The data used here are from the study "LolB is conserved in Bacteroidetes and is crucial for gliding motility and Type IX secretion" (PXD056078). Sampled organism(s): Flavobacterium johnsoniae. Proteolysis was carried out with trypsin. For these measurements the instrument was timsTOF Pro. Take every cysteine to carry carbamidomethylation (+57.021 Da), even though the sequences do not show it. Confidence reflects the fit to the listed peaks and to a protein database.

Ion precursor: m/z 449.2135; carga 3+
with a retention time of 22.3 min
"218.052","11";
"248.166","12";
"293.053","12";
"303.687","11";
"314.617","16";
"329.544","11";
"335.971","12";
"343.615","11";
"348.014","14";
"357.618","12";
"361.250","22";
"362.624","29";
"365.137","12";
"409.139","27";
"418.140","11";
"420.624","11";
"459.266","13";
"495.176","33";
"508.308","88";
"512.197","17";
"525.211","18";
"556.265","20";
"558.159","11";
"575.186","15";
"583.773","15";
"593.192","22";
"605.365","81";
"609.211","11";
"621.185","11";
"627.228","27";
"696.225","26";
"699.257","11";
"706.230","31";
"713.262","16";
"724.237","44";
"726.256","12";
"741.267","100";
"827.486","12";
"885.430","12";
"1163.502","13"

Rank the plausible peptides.
MNHEDNPFITK, 99%

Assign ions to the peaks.
| m/z | ion |
|---|---|
| 741.27 | b6 |
| 508.31 | y4 |
| 605.37 | y5 |
| 724.24 | b6-NH3 |
| 495.18 | b4-NH3 |
| 362.62 | b6-NH3^2+ |
| 627.23 | b5 |
| 361.25 | y3 |
| 512.20 | b4 |
| 459.27 | internal PFIT |
| 365.14 | b3-H2O |
| 248.17 | y2 |
| 609.21 | b5-H2O |

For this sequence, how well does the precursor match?
The m/z should be 449.2117 in theory, so the error is +4.0 ppm.

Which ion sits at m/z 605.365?
Identity of m/z 605.365: y5 - the last 5 residues (PFITK), charge 1+.